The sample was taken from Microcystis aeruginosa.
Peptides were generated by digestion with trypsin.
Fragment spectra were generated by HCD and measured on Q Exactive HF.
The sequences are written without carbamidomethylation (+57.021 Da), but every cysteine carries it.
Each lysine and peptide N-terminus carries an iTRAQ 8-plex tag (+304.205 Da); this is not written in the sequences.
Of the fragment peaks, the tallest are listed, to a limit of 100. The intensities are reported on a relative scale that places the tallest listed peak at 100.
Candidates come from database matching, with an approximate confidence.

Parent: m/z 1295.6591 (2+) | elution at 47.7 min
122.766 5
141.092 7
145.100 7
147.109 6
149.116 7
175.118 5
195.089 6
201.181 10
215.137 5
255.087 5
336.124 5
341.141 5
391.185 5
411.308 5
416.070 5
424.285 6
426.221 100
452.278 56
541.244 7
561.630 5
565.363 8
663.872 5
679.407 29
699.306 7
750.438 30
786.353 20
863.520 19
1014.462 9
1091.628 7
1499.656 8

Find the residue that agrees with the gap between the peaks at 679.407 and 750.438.
A difference of 71.031 is observed; it matches alanine (A), residue mass 71.037.

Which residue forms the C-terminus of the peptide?
R (arginine).

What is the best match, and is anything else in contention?
FLNALIDAEGIDLDSSAN[Deamidated]GHGR, 0.98

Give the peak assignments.
y1 = 175.12, a1 = 424.29, y4 = 426.22, b1 = 452.28, y5 = 541.24, b2 = 565.36, b3 = 679.41, y7 = 699.31, b4 = 750.44, y8 = 786.35, b5 = 863.52, y10 = 1014.46, b7 = 1091.63, y15 = 1499.66

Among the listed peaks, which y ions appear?
y1, y4, y5, y7, y8, y10 and y15.

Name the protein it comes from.
Transcriptional regulator (abrB, B0JMQ0), residues 52 to 73.

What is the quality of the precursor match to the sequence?
The m/z should be 1295.6562 in theory, so the error is +2.3 ppm.

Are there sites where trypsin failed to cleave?
No site was missed.